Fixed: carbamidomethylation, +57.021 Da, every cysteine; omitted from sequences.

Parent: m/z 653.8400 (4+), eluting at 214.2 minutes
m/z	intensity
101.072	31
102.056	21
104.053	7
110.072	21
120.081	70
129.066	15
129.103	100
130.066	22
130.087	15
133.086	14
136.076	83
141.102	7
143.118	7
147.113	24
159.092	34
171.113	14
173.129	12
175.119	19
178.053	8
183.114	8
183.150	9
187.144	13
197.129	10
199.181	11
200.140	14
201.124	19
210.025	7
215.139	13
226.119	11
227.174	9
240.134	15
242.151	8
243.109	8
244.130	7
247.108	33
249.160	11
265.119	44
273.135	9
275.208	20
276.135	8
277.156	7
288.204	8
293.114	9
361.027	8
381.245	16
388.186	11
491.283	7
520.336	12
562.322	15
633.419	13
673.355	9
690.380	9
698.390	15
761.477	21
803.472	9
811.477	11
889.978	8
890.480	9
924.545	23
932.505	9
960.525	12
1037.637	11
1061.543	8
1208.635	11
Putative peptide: EYLGANWTLEKVFEELQATDKK
Match probability: 0.99
PTMs: none; Mass error: +5.3 ppm; Share of listed intensity explained: 52%; Cleavages seen: 10 of 21; Order not shown by the fragments: E1-Y2, L3-W7, T8-F13, T19-D20
Peak annotations:
101.072	31	immonium Q
102.056	21	a1
104.053	7	unknown
110.072	21	unknown
120.081	70	immonium F
129.066	15	unknown
129.103	100	y1-H2O
130.066	22	unknown
130.087	15	y1-NH3
133.086	14	unknown
136.076	83	immonium Y
141.102	7	unknown
143.118	7	unknown
147.113	24	y1
159.092	34	immonium W
171.113	14	unknown
173.129	12	unknown
175.119	19	unknown
178.053	8	unknown
183.114	8	unknown
183.150	9	unknown
187.144	13	unknown
197.129	10	unknown
199.181	11	unknown
200.140	14	unknown
201.124	19	unknown
210.025	7	unknown
215.139	13	unknown
226.119	11	unknown
227.174	9	unknown
240.134	15	unknown
242.151	8	internal LGA
243.109	8	internal GAN
244.130	7	unknown
247.108	33	unknown
249.160	11	unknown
265.119	44	a2
273.135	9	unknown
275.208	20	y2
276.135	8	unknown
277.156	7	unknown
288.204	8	unknown
293.114	9	b2
361.027	8	unknown
381.245	16	unknown
388.186	11	b3-H2O
491.283	7	y4
520.336	12	unknown
562.322	15	y5
633.419	13	unknown
673.355	9	y6-NH3
690.380	9	y6
698.390	15	unknown
761.477	21	unknown
803.472	9	y7
811.477	11	unknown
889.978	8	y15 2+
890.480	9	y15 2+ M+1
924.545	23	unknown
932.505	9	y8
960.525	12	unknown
1037.637	11	unknown
1061.543	8	y9
1208.635	11	unknown

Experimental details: Sample species: Homo sapiens. Sample details: material: peripheral blood mononuclear cells; treatment: untreated control; extract: nuclear proteins; method: Q Exactive LC-MS/MS. Protease used: trypsin. The spectra were recorded with HCD fragmentation.